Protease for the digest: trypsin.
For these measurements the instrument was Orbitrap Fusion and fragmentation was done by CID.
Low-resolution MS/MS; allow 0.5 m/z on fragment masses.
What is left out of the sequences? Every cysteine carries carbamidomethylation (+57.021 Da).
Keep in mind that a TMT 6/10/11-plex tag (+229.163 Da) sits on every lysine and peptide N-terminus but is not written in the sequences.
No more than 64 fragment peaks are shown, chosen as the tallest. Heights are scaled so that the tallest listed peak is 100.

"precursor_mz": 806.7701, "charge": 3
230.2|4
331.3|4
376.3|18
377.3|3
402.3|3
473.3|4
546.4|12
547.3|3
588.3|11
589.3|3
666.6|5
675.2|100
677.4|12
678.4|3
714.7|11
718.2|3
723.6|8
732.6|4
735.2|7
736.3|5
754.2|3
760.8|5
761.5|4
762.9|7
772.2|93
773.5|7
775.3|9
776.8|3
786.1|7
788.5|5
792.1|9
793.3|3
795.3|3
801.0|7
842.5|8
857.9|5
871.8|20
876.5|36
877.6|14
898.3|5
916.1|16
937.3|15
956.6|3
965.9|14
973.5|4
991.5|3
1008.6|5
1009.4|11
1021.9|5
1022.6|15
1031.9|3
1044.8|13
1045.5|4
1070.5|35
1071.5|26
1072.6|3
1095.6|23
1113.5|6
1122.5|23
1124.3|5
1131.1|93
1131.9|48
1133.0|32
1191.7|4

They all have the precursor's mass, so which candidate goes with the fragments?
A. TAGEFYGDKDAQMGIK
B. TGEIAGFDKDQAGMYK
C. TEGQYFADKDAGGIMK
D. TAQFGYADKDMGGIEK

(A)

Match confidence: 0.99
Peak assignments: b1 = 331.3 | y1 = 376.3 | y1 13C = 377.3 | b2 = 402.3 | y3 = 546.4 | y3 13C = 547.3 | b4 = 588.3 | b4 13C = 589.3 | y8^2 = 675.2 | y4 = 677.4 | y4 13C = 678.4 | b9^2 = 714.7 | y9-H2O^2 = 723.6 | y9^2 = 732.6 | b5 = 735.2 | b10-H2O^2 = 762.9 | b10^2 = 772.2 | y5-NH3 = 788.5 | y11^2 = 842.5 | b12^2 = 871.8 | y6 = 876.5 | y6 13C = 877.6 | b6 = 898.3 | y12^2 = 916.1 | b13^2 = 937.3 | b14^2 = 965.9 | y7-H2O = 973.5 | y7 = 991.5 | y14^2 = 1009.4 | b15^2 = 1021.9 | y15^2 = 1044.8 | b8 = 1070.5 | b8 13C = 1071.5